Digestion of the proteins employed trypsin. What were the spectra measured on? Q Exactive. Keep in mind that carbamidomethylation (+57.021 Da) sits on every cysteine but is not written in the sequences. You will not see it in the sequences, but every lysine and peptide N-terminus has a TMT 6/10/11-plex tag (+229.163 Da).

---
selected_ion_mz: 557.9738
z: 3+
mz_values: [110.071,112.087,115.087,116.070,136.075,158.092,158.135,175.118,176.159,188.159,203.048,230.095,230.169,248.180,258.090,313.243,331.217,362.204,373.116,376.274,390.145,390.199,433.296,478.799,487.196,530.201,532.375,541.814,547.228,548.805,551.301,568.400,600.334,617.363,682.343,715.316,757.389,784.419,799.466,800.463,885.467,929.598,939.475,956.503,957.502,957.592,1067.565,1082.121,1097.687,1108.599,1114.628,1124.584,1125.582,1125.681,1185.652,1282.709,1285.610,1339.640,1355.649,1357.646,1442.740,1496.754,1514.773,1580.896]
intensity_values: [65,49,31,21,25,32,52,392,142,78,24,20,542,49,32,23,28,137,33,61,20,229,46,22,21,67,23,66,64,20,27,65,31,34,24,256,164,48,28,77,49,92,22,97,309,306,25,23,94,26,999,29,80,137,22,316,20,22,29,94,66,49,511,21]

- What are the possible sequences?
  #1 CPLKPAPCDR: 0.99

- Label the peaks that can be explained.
  112.09 is R-17 immonium, 158.09 is y1-17, 175.12 is y1, 230.17 is cleaved tag, 362.20 is a1, 373.12 is int(PCD), 390.20 is b1, 530.20 is y4-17, 547.23 is y4, 568.40 is int(PLK), 600.33 is b3, 715.32 is y6, 929.60 is a4, 957.59 is b4, 1097.69 is a6, 1125.68 is b6, 1185.65 is y8, 1282.71 is y9

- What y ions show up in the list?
  y1, y4, y6, y8 and y9.